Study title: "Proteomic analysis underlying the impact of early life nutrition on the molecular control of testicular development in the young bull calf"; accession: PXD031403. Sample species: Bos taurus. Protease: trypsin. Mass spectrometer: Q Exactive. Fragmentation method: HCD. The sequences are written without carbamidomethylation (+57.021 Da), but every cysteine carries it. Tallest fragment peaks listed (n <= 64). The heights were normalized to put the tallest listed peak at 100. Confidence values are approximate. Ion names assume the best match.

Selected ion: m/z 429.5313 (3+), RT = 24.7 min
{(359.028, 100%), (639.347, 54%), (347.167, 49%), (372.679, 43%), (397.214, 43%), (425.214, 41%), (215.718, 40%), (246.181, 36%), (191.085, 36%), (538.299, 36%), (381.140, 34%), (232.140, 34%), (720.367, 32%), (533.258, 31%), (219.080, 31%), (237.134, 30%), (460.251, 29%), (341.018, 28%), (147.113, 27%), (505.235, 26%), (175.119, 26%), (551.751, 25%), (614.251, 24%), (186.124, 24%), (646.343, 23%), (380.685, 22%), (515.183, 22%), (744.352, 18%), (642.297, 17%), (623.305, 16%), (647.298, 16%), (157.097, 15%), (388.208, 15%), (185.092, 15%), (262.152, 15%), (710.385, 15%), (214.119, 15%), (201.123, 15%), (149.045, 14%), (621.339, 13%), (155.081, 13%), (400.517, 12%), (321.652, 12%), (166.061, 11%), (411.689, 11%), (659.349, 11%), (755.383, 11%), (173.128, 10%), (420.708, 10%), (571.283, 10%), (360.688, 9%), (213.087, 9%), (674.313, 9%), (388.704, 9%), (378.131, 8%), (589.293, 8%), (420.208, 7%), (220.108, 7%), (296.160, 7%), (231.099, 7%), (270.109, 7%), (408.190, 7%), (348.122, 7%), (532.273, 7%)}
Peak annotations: {"y1 +R": 175.12, "y2 +S": 262.15, "y5 +GEG": 505.24, "y6 +H": 642.30, "y6^2": 321.65, "y7 +L": 755.38, "y10^2 +SME": 551.75, "b2 +SP": 185.09, "a2": 157.10}
Peptide call: SPSMELHGEGSR (0.90)
Formula: C51H83N17O20S; Theoretical neutral mass: 1285.5721 Da; Bond coverage: 6 of 11; Taxon: Bos taurus; Measured neutral mass: 1285.572 Da